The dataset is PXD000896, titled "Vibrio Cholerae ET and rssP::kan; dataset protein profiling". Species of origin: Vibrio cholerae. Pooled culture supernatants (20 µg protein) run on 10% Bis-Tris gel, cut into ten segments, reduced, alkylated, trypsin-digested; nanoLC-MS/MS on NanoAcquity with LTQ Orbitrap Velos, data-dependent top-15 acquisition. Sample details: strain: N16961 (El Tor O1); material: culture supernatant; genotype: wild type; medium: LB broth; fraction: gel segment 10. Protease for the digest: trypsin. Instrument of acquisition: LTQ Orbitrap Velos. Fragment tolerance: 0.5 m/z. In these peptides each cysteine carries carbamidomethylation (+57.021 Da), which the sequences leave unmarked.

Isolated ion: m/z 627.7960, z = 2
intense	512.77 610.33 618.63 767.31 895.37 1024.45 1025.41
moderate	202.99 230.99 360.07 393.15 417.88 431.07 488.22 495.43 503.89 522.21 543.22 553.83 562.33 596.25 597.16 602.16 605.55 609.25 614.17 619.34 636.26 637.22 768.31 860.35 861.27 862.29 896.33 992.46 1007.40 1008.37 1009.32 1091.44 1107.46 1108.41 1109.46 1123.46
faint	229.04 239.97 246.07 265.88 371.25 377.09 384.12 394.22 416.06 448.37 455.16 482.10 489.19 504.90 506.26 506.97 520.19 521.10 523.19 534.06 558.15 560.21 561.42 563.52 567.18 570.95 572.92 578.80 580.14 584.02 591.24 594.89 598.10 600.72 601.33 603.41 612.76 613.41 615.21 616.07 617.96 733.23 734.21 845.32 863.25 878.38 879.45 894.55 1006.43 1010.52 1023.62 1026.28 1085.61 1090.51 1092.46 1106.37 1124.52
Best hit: MVEQMNEFVK [99%]
Formula: C54H87N13O17S2; Calculated monoisotopic mass: 1253.5784 Da; Precursor error: -0.8 ppm; Share of listed intensity explained: 67%; Bonds covered: 9 of 9; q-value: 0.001; Neutral mass: 1253.577 Da; Stretches of unproven order: none
Explained peaks: a2 (202.99), b2 (230.99), y2 (246.07), b3 (360.07), y3 (393.15), y3 iso1 (394.22), b4 (488.22), b4 iso1 (489.19), y8-H2O++ (503.89), y8++ (512.77), y4 (522.21), y4 iso1 (523.19), y9++ (562.33), a5 (591.24), b5-NH3 (602.16), prec-H2O++ (618.63), y5 (636.26), y5 iso1 (637.22), b6 (733.23), b6 iso1 (734.21), y6 (767.31), y6 iso1 (768.31), b7-NH3 (845.32), b7 (862.29), b7 iso1 (863.25), y7-NH3 (878.38), y7 (895.37), y7 iso1 (896.33), y8-H2O (1006.43), y8-NH3 (1007.40), y8 (1024.45), y8 iso1 (1025.41), b9-NH3 (1091.44), b9-NH3 iso1 (1092.46), b9 (1108.41), b9 iso1 (1109.46), y9 (1123.46), y9 iso1 (1124.52)